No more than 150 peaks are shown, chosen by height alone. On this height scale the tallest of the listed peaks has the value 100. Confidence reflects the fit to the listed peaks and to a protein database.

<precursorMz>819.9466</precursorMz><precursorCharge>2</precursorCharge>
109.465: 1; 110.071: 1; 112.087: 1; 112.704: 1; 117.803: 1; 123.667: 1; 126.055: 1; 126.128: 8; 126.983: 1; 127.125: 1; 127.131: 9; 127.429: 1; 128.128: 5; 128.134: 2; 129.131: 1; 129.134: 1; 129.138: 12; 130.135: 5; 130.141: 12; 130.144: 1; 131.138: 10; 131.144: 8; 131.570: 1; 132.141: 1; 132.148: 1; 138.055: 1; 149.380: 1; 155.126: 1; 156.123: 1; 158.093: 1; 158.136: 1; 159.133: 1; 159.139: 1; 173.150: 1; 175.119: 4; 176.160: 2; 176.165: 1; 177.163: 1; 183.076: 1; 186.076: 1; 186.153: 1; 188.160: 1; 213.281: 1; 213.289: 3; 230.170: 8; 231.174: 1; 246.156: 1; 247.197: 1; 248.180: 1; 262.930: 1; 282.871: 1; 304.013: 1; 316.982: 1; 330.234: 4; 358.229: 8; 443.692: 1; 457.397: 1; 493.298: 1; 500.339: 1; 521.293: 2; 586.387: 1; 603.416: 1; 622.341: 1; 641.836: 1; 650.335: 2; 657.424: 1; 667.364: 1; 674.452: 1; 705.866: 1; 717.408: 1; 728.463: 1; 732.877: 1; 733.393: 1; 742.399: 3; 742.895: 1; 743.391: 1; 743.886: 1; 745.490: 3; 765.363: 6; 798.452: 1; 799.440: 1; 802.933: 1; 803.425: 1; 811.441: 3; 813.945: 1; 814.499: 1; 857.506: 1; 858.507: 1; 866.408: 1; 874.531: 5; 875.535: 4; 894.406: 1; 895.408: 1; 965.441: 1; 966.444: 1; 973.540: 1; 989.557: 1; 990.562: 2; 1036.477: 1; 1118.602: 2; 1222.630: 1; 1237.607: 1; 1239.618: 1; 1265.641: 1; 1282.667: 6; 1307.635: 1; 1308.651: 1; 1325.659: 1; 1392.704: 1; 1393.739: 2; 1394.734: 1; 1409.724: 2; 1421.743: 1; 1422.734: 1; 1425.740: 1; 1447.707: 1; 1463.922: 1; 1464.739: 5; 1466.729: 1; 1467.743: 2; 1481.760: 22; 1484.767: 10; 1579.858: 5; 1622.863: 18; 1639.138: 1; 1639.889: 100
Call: (tmt)-QYEDEAAK(tmt)AR
Est. probability: 99%
Other contenders: n/a
Mods: a TMT 6/10/11-plex tag on the N-terminus and a TMT 6/10/11-plex tag on K8
Molecular formula: C65[13C]8H117N17[15N]2O23
Calculated mass: 1637.8779 Da
Intensity explained: 39%
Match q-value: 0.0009
Taxon: Homo sapiens
Annotation: 175.12 y1, 246.16 y2, 603.42 y3, 674.45 y4, 745.49 y5, 874.53 y6, 989.56 y7, 1118.60 y8, 358.23 b1, 521.29 b2, 650.34 b3, 765.36 b4, 894.41 b5, 965.44 b6, 1036.48 b7, 1393.74 b8, 158.09 y1-NH3, 586.39 y3-NH3, 657.42 y4-NH3, 728.46 y5-NH3, 857.51 y6-NH3, 330.23 a1, 493.30 a2, 622.34 a3, 866.41 a5, 112.09 Imm-R-NH3, 230.17 whole tag, 126.13 reporter ion, 127.13 reporter ion, 127.13 reporter ion, 128.13 reporter ion, 128.13 reporter ion, 129.13 reporter ion, 129.13 reporter ion, 129.14 reporter ion, 130.14 reporter ion, 130.14 reporter ion, 130.14 reporter ion, 131.14 reporter ion, 131.14 reporter ion, 132.14 reporter ion isotope, 132.15 reporter ion isotope, 231.17 whole tag isotope, 875.54 y6 isotope, 966.44 b6 isotope, 1394.73 b8 isotope

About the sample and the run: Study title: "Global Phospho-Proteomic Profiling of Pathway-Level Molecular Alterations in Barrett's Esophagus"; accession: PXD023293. The biological source of the sample is Homo sapiens. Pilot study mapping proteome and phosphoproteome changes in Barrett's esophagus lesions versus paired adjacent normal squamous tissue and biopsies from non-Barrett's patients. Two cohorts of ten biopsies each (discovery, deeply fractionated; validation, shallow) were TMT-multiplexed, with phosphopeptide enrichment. Experimental condition: material: esophageal biopsy; multiplexed: Barrett's esophagus, paired adjacent normal and non-Barrett's control biopsies. Protein cleavage by trypsin. The instrument used was Q Exactive HF-X. Note that fragments of known charge are reported as if singly charged.